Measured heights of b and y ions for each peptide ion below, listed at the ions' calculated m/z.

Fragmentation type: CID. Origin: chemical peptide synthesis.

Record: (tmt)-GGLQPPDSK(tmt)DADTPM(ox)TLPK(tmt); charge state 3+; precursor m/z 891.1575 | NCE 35
344.213 0.030 [b2]
376.276 0.030 [y1]
457.297 0.110 [b3]
466.278 0.020 [y6++]
473.328 0.410 [y2]
585.356 0.460 [b4]
586.413 0.140 [y3]
669.893 0.030 [b9++]
687.460 0.030 [y4]
727.406 0.330 [b10++]
762.925 0.040 [b11++]
820.438 1.000 [b12++]
834.496 0.020 [y5]
845.976 0.020 [y11++]
894.488 0.090 [b7]
919.488 0.010 [b14++]
931.548 0.090 [y6]
947.006 0.010 [y13++]
993.006 0.030 [b15++]
995.532 0.030 [y14++]
1032.596 0.340 [y7]
1044.058 0.400 [y15++]
1100.072 0.150 [b17++]
1108.088 0.010 [y16++]
1147.623 0.020 [y8]
1148.598 0.020 [b18++]
1193.140 0.020 [y18++]
1218.660 0.090 [y9]
1453.805 0.020 [b10]
1639.869 0.020 [b12]
1740.917 0.010 [b13]

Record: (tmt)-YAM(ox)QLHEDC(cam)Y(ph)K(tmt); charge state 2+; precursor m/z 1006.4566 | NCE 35
376.276 0.130 [y1]
393.234 0.190 [b1]
464.271 0.250 [b2]
580.736 0.010 [y6++]
611.306 0.120 [b3]
617.292 0.010 [b8++]
619.305 0.080 [y2]
697.308 0.010 [b9++]
701.307 0.030 [y8++]
739.365 0.230 [b4]
774.825 0.040 [y9++]
779.336 0.810 [y3]
810.343 0.190 [y10++]
818.822 0.020 [b10++]
852.449 0.510 [b5]
894.363 0.580 [y4]
989.508 0.460 [b6]
1023.406 0.110 [y5]
1118.550 0.330 [b7]
1160.464 0.680 [y6]
1233.577 1.000 [b8]
1273.549 0.310 [y7]
1393.608 0.030 [b9]
1401.607 0.020 [y8]
1548.643 0.070 [y9]
1619.680 0.090 [y10]
1636.637 0.060 [b10]

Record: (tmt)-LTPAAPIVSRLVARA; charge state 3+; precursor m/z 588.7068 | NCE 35
246.156 0.043 [y2]
317.193 0.043 [y3]
343.254 0.277 [b1]
386.743 0.053 [y7++]
416.262 0.149 [y4]
436.277 0.032 [y8++]
444.302 0.309 [b2]
492.819 0.074 [y9++]
529.346 0.245 [y5]
541.355 0.128 [b3]
576.864 0.149 [y11++]
612.392 0.309 [b4]
618.387 0.160 [b10++]
660.909 1.000 [y13++]
674.929 0.106 [b11++]
683.429 0.841 [b5]
685.447 0.064 [y6]
711.433 0.979 [y14++]
724.464 0.234 [b12++]
759.982 0.266 [b13++]
772.479 0.043 [y7]
780.482 0.043 [b6]
838.033 0.043 [b14++]
871.547 0.021 [y8]
893.566 0.117 [b7]
992.634 0.032 [b8]
1081.684 0.011 [y10]